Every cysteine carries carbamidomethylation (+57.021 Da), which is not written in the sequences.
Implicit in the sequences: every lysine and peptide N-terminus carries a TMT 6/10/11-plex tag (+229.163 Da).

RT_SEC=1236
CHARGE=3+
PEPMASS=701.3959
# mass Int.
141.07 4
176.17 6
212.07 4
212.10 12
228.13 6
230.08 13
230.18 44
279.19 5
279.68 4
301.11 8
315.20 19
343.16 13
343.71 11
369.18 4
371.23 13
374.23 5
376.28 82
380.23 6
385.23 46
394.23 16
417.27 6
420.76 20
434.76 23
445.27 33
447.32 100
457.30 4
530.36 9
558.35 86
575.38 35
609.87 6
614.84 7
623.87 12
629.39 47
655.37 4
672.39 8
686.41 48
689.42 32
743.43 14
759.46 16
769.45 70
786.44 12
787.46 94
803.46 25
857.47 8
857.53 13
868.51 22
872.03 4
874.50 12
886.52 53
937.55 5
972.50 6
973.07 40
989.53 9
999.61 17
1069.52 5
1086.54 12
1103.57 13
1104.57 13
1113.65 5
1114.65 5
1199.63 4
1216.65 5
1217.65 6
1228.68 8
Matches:
  SGALAGTVLNDANNQAK | 0.99
Modifications: only the fixed ones; Formula: C83[13C]8H154N24[15N]2O30; Intensity explained: 74%; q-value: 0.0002
Fragment assignments:
- 376.28: y1
- 447.32: y2
- 575.38: y3
- 689.42: y4
- 803.46: y5
- 874.50: y6
- 989.53: y7
- 1103.57: y8
- 1216.65: y9
- 374.23: b2
- 445.27: b3
- 558.35: b4
- 629.39: b5
- 686.41: b6
- 787.46: b7
- 886.52: b8
- 999.61: b9
- 1113.65: b10
- 1228.68: b11
- 279.68: y3-NH3++
- 672.39: y4-NH3
- 786.44: y5-NH3
- 857.47: y6-NH3
- 972.50: y7-NH3
- 1086.54: y8-NH3
- 1199.63: y9-NH3
- 769.45: b7-H2O
- 868.51: b8-H2O
- 417.27: a3
- 530.36: a4
- 759.46: a7
- 228.13: internal-LN
- 230.08: internal-ND
- 301.11: internal-NDA
- 343.16: internal-LND
- 371.23: internal-GTVL
- 1104.57: y8 isotope
- 1114.65: b10 isotope
- 1217.65: y9 isotope

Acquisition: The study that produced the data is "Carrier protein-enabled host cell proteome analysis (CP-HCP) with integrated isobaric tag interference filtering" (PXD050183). Taxon: Escherichia coli. Sample conditions: strain: DH5-alpha; material: cell lysate digest; medium: LB broth. Digestion protease: trypsin. Fragmentation was carried out by HCD, with Orbitrap Fusion as the instrument.